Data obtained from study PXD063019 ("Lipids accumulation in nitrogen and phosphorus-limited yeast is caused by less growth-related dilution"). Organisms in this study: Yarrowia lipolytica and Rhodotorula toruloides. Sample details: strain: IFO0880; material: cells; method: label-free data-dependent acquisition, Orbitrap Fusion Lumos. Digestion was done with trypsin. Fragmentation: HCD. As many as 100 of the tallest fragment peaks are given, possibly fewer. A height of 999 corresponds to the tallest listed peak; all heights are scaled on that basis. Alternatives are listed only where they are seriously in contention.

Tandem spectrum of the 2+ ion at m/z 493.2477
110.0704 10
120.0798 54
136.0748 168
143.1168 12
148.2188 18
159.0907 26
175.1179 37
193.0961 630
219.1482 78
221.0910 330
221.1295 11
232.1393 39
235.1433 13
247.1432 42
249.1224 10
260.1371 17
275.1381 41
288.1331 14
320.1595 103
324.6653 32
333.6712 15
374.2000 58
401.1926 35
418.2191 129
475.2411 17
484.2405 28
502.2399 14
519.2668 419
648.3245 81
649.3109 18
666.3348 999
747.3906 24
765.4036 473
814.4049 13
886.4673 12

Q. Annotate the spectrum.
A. y(5) 666.3348, a(2) 193.0961, y(6) 765.4036, y(4) 519.2668, b(2) 221.0910, Imm-Y 136.0748, y(3) 418.2191, b(3) 320.1595, y(5)-H2O 648.3245, internal VF-CO 219.1482, y(6)-H2O++ 374.2000, Imm-F 120.0798, internal VF 247.1432, y(2) 232.1393, y(1) 175.1179, y(3)-NH3 401.1926, y(5)-H2O++ 324.6653, p-H2O++ 484.2405, Imm-W 159.0907, y(6)-H2O 747.3906, y(5)-NH3 649.3109, y(4)++ 260.1371, y(5)++ 333.6712, y(4)-NH3 502.2399, internal TW 288.1331, internal FT-CO 221.1295, internal FT 249.1224

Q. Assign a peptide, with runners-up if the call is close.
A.
1. GYVFTWGR	0.99